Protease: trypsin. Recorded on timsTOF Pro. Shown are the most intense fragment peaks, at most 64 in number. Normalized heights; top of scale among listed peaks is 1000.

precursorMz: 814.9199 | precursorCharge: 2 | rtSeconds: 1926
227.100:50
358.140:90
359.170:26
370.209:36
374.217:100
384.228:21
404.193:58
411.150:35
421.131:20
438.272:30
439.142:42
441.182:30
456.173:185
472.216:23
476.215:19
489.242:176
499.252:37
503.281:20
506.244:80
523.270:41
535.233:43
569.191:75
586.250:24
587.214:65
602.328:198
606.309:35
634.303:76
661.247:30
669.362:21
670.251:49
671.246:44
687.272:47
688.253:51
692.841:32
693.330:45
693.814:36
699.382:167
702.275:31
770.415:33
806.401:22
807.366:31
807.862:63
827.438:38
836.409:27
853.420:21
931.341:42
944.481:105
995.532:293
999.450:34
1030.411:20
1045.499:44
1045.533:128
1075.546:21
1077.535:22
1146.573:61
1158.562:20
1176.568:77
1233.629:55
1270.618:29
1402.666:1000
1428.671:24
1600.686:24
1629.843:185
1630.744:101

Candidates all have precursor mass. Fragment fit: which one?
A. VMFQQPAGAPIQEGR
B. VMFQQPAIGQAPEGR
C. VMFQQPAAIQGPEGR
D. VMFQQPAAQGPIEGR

Selected: A, VMFQQPAGAPIQEGR.

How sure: very strong, 99%
Explained peaks:
m/z 489.242: y4
m/z 602.328: y5 +I
m/z 699.382: y6 +P
m/z 770.415: y7 +A
m/z 827.438: y8 +G
m/z 995.532: y10 +PA
m/z 506.244: b4
m/z 634.303: b5 +Q
m/z 472.216: y4-17
m/z 1233.629: y12-18
m/z 606.309: a5
m/z 806.401: precursor-17^2
m/z 404.193: int. FQQ
m/z 535.233: int. MFQQ
Looks chimeric with: AVAGALADQETVIEGGK (2+, m/z 814.93): b5 370.209, y5 503.281, b8 669.362, y11 1146.573